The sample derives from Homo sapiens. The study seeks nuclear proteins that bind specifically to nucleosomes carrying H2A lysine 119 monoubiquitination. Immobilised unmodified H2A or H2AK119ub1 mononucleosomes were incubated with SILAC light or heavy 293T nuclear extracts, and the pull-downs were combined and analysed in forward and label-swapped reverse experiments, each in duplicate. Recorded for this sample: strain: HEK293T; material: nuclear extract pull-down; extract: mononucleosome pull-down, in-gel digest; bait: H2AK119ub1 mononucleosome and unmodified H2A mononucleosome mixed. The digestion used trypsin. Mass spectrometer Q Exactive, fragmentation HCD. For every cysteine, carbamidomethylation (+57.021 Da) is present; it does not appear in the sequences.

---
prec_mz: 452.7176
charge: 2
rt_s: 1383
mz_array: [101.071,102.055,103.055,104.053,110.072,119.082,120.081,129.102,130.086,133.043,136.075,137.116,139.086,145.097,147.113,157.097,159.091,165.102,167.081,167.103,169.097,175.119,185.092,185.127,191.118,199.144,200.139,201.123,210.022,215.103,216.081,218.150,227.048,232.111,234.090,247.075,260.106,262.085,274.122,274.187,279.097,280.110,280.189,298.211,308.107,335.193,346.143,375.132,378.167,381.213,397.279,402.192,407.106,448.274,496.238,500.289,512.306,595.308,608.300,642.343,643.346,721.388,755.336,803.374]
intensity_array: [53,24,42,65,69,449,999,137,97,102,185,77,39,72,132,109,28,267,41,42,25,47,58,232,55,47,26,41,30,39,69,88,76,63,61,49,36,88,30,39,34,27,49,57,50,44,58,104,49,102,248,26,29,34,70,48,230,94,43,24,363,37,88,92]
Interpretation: TCMDVLR(+10.01)
Est. probability: 99%
Chemical formula: C29[13C]6H63N7[15N]4O12S2 | Precursor error: +2.7 ppm | Matched intensity: 27% | Backbone bonds with an ion: 6 of 6 | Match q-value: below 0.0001 | Taxon: Homo sapiens
Labelled peaks: y5 = 643.346 | y3 = 397.279 | y1 = 185.127 | y4 = 512.306 | imm. C(cam) = 133.043 | y6 = 803.374 | b2 = 262.085 | imm. M = 104.053 | a2 = 234.090 | internal-MDV = 346.143 | y2 = 298.211 | internal-CMD = 407.106 | y6++ = 402.192